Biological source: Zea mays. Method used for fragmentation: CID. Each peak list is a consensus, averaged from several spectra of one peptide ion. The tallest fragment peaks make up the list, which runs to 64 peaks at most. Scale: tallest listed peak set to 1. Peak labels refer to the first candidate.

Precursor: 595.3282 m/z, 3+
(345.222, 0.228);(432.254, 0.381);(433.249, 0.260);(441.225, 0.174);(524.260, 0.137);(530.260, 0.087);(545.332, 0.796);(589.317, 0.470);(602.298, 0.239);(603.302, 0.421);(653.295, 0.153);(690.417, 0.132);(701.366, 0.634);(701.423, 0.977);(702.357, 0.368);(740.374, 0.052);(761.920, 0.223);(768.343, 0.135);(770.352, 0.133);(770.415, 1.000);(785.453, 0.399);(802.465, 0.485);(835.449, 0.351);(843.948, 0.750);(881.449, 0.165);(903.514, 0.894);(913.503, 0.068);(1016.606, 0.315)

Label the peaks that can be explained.
| m/z | ion |
|---|---|
| 770.415 | y15^2+ |
| 701.423 | y7 |
| 903.514 | y9 |
| 545.332 | y5 |
| 843.948 | y16^2+ |
| 802.465 | y8 |
| 589.317 | precursor-H2O^3+ |
| 785.453 | y8-NH3 |
| 432.254 | y4 |
| 835.449 | y16-NH3^2+ |
| 1016.606 | y10 |
| 345.222 | y3 |
| 761.920 | y15-NH3^2+ |
| 441.225 | b8^2+ |
| 881.449 | b8 |
| 768.343 | b7 |
| 530.260 | b5 |
| 740.374 | a7 |

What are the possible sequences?
PFGLDHTLTTGVISGLR
Confidence in the match: 99%

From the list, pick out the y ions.
y3, y4, y5, y7, y8, y9, y10, y15 and y16.

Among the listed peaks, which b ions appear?
b5, b7 and b8.

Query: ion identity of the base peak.
The ion y15^2+ accounts for m/z 770.415: the last 15 residues (GLDHTLTTGVISGLR), charge 2+.